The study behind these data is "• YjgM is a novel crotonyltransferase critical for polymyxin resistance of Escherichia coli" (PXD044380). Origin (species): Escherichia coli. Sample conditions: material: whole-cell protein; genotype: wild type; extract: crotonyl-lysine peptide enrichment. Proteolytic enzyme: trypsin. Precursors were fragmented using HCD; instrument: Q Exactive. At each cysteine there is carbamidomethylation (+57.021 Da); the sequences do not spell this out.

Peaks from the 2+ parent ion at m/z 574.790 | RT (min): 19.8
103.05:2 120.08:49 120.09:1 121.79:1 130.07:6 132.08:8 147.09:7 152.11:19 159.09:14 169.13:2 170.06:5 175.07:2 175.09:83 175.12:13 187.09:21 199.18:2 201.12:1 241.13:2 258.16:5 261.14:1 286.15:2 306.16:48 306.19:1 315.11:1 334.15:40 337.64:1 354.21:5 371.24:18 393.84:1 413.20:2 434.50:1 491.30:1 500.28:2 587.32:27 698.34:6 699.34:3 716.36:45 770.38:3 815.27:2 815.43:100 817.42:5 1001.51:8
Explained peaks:
- 175.12: y1
- 371.24: y2
- 500.28: y3
- 587.32: y4
- 716.36: y5
- 815.43: y6
- 1001.51: y7
- 334.15: b2
- 354.21: y2-NH3
- 698.34: y5-H2O
- 699.34: y5-NH3
- 306.16: a2
- 258.16: int. WV-CO
- 286.15: int. WV
- 413.20: int. SEK[+68.0262]
- 120.08: imm(F)
- 159.09: imm(W)
Possible identities:
  FWVESEK[+68.0262]R (confidence 99%)
Chemical formula: C54H77N13O15
Monoisotopic mass: 1147.5662 Da
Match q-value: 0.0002
From protein: Large ribosomal subunit protein bL28 (rpmB, P0A7M4)
Taxon: Escherichia coli